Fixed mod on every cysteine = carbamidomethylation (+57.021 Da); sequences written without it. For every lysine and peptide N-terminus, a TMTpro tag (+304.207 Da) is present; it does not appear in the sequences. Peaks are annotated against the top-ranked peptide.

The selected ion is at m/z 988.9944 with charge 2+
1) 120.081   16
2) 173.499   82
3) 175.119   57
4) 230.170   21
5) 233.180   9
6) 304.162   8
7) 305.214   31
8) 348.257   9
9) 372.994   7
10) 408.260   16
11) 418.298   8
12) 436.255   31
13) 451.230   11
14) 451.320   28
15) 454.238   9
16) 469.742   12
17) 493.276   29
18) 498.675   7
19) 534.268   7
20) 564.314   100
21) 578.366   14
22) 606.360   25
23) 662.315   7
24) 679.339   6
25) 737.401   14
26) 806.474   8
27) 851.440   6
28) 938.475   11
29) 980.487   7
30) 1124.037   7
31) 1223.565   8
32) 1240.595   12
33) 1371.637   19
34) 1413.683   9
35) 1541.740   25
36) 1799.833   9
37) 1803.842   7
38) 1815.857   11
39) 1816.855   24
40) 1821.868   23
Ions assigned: y4 at 564.314 | y1 at 175.119 | intact tag at 305.214 | b1 at 436.255 | b2 at 493.276 | b3 at 606.360 | y13 at 1541.740 | y11 at 1371.637 | a1 at 408.260 | imm. F at 120.081 | b4 at 737.401 | a3 at 578.366 | y10 at 1240.595 | b6 at 938.475 | y3 at 451.230 | b10 at 1413.683 | y2 at 304.162 | y10-NH3 at 1223.565 | y5-NH3 at 662.315 | precursor-NH3^2 at 980.487 | y5 at 679.339 | b5 at 851.440
Top hit: MGIMNSFVNDIFER (prob. 99%)
Chemical formula: C81[13C]7H138N20[15N]2O25S2; Calculated monoisotopic mass: 1975.9820 Da; Mass error: -3.9 ppm; Bond coverage: 11 of 13; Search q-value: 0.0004; Neutral mass: 1975.974 Da

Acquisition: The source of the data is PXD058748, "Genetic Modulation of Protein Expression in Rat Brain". The sample was obtained from Rattus norvegicus. Recorded for this sample: material: whole brain. Enzyme used for proteolysis: trypsin. Spectra were recorded on Orbitrap Fusion using HCD fragmentation.